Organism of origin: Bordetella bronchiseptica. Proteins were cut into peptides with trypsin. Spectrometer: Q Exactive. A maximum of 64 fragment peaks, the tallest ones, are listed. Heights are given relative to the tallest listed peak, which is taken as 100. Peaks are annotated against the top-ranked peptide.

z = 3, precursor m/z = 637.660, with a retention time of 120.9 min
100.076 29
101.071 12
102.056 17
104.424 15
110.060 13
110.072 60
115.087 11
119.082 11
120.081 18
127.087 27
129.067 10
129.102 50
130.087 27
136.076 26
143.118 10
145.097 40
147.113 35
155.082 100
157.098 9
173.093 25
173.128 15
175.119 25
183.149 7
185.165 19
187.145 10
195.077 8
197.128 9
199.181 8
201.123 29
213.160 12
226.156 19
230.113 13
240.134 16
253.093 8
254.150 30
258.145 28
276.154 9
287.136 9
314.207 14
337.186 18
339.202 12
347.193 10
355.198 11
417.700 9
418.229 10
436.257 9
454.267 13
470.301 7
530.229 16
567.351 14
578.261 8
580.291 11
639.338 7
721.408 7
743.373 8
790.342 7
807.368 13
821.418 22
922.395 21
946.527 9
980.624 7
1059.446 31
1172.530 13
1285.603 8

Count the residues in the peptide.
The peptide has 18 residues.

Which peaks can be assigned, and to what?
  147.11 y1
  276.15 y2
  347.19 y3
  418.23 y4
  578.26 y5
  807.37 y7
  922.40 y8
  1059.45 y9
  530.23 y9++
  1172.53 y10
  743.37 y13++
  821.42 y15++
  173.09 b2
  129.10 y1-H2O
  130.09 y1-NH3
  258.15 y2-H2O
  790.34 y7-NH3
  155.08 b2-H2O
  145.10 a2
  157.10 internal GV
  173.13 internal VT-CO
  185.17 internal VL-CO
  201.12 internal VT
  213.16 internal VL
  230.11 internal QT
  253.09 internal HD
  254.15 internal PGV
  314.21 internal TVL
  355.20 internal TPGV
  454.27 internal PGVTV
  567.35 internal PGVTVL
  101.07 immonium Q
  102.06 immonium E
  110.07 immonium H

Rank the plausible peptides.
ATPGVTVLIHDQTC(+57.02)AAEK - almost certain, 99%

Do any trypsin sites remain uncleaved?
None present.